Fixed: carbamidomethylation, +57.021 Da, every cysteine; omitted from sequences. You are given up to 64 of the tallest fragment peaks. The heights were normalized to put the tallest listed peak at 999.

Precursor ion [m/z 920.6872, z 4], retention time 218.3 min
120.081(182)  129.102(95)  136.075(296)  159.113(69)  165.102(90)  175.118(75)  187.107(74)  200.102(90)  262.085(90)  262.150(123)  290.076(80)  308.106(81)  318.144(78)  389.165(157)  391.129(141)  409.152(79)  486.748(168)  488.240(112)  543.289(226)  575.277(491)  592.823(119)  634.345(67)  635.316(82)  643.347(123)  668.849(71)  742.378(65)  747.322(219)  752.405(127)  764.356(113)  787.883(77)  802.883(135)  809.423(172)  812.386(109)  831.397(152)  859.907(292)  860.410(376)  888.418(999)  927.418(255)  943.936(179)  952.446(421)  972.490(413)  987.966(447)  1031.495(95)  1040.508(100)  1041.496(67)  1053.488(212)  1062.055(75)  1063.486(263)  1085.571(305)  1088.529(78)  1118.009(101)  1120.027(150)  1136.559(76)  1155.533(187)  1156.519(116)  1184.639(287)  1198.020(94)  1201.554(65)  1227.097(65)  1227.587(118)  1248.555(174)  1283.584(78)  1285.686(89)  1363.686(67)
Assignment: RPNGDIVGYLVTCEMAQGGGPATAFRVDGDSPESR
Probability correct: 99%
Modified residues: only the fixed ones | Chemical formula: C154H243N47O54S2 | Theoretical neutral mass: 3678.7155 Da | Bonds covered: 19 of 34 | Species: Homo sapiens | Neutral mass: 3678.720 Da
Identified fragments: 120.081 is F immonium, 136.075 is Y immonium, 175.118 is y(1), 200.102 is int. AQ, 262.085 is int. TC, 262.150 is y(2), 391.129 is int. TCE, 486.748 is b(9)++, 488.240 is y(4), 543.289 is b(10)++, 575.277 is y(5), 592.823 is b(11)++, 634.345 is b(12)-H2O++, 643.347 is b(12)++, 747.322 is y(7), 752.405 is b(7), 787.883 is b(14)++, 802.883 is y(15)++, 809.423 is b(8), 831.397 is y(16)++, 859.907 is y(17)++, 860.410 is y(17)++ iso1, 888.418 is y(18)++, 952.446 is y(19)++, 972.490 is b(9), 987.966 is y(20)++, 1053.488 is y(21)++, 1085.571 is b(10), 1118.009 is y(22)++, 1184.639 is b(11), 1198.020 is y(23)++, 1248.555 is y(24)++, 1285.686 is b(12)

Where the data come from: Origin (species): Homo sapiens. Sample details: material: cell line; strain: OVCA433. Enzyme used for proteolysis: trypsin. For these spectra the fragmentation method was HCD.